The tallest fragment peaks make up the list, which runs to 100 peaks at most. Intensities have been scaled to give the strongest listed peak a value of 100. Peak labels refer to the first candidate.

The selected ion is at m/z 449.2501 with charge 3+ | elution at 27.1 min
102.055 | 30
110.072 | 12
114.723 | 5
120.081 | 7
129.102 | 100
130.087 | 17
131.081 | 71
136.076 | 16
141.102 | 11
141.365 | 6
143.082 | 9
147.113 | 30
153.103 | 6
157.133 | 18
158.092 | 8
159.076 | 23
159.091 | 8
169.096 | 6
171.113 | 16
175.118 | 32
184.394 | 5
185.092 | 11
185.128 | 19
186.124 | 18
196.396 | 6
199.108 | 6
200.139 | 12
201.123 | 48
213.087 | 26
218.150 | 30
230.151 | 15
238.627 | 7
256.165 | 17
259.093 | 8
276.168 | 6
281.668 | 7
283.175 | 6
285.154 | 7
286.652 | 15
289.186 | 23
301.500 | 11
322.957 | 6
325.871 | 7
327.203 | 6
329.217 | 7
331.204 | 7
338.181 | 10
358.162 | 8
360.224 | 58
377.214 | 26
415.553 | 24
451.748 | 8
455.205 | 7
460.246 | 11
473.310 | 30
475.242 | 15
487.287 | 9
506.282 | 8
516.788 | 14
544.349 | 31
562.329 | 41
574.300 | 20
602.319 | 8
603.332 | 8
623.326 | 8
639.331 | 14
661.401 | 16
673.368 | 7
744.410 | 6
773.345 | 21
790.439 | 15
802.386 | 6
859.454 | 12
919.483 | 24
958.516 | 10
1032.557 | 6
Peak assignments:
  129.102 y1-H2O
  131.081 a2
  360.224 y4
  201.123 y2-NH3
  544.349 y6
  102.055 imm. E
  218.150 y2
  147.113 y1
  473.310 y5
  159.076 b2
  289.186 y3
  256.165 internal-AIA
  130.087 y1-NH3
  859.454 y9
  200.139 y2-H2O
  958.516 y10
  487.287 b5
  602.319 b6
  329.217 internal-TKV
  673.368 precursor^2
  327.203 internal-AIAA
  802.386 b8
Candidates, best first: {"SATKVDAEAIAAAK": "99%"}
Mods: none | Molecular formula: C57H100N16O21 | Calculated mass: 1344.7249 Da | Bond coverage: 10 of 13 | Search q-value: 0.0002
Likely interfering peptide: TPDIEEVGKTTR, 3+, precursor 449.24. Ions: y1 175.118, b2 199.108, y2 276.168, y3 377.214, y5 562.329, y6 661.401, y7 790.439, y8 919.483

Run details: Derived from Streptomyces peucetius subsp. caesius. Proteins were subjected to digestion with trypsin. Note that the data were acquired on Q Exactive HF with HCD fragmentation.